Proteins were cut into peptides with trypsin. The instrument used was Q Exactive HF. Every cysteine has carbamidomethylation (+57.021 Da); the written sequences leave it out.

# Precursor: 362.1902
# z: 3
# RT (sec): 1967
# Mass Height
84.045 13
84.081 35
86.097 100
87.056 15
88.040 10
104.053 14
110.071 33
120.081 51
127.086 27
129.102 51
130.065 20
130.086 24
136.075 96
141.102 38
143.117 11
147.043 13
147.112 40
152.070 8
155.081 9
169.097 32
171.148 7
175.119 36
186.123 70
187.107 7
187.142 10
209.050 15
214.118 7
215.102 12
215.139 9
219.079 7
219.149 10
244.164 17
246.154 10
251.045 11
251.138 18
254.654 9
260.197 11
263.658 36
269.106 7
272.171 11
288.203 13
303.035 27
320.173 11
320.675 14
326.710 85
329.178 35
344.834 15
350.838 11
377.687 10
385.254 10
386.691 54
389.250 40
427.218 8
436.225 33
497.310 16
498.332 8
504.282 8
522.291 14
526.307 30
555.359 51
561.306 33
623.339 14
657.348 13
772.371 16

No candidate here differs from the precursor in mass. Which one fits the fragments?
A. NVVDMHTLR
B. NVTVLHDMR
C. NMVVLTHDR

NVVDMHTLR (A). Matched b and y ion counts: 11 for A, 3 for B and 1 for C.

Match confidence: secure
Identified fragments: Imm-L/I (86.097), a1 (87.056), Imm-D (88.040), Imm-M (104.053), Imm-H (110.071), y1 (175.119), a2 (186.123), b2 (214.118), y4-18^2+ (254.654), y4^2+ (263.658), y2 (288.203), y5-18^2+ (320.173), y5^2+ (329.178), y6-18^2+ (377.687), y6^2+ (386.691), y3 (389.250), y7-18^2+ (427.218), y7^2+ (436.225), y4 (526.307), y5 (657.348), y6 (772.371)